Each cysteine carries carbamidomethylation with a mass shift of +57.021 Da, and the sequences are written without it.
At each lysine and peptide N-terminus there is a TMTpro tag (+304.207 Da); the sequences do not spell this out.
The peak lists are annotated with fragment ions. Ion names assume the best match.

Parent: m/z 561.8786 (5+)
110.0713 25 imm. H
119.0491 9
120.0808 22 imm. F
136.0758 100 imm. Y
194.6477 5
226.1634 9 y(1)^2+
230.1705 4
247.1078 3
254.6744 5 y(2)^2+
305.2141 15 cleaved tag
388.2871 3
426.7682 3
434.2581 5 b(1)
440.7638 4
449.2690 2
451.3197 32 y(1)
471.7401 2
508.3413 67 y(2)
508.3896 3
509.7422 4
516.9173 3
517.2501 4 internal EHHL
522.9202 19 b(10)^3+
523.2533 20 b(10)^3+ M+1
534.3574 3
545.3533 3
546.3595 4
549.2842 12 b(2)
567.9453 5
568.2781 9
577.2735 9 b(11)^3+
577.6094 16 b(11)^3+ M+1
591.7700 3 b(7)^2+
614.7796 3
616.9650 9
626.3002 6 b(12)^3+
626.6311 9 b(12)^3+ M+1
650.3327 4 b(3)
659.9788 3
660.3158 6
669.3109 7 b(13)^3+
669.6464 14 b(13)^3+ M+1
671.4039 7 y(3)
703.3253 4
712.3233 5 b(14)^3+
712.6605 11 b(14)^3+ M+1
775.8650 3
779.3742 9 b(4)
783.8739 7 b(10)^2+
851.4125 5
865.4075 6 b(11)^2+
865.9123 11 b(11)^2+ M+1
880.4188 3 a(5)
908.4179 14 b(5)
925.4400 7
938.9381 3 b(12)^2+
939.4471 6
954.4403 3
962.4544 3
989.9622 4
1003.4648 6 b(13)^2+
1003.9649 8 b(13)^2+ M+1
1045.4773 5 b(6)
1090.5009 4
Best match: EDTEEHHLRDYFEEYGK
Assignment confidence: high
Runners-up: none close
Share of listed intensity explained: 79%
Cleavages seen: 14 of 16
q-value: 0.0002
Species: Homo sapiens

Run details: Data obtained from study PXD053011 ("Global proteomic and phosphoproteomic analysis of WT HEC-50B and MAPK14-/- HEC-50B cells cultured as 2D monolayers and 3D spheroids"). In terms of species, the sample is from Homo sapiens. Sample details: strain: HEC-50B; material: cells; time: 12 days culture; extract: phosphopeptides (Fe-NTA enrichment); mixed conditions: wild type and MAPK14 knockout, 2D monolayer and 3D spheroid; fraction: 4. Proteins were cut into peptides with trypsin. The instrument in this experiment was Orbitrap Exploris 480; ions were fragmented by HCD.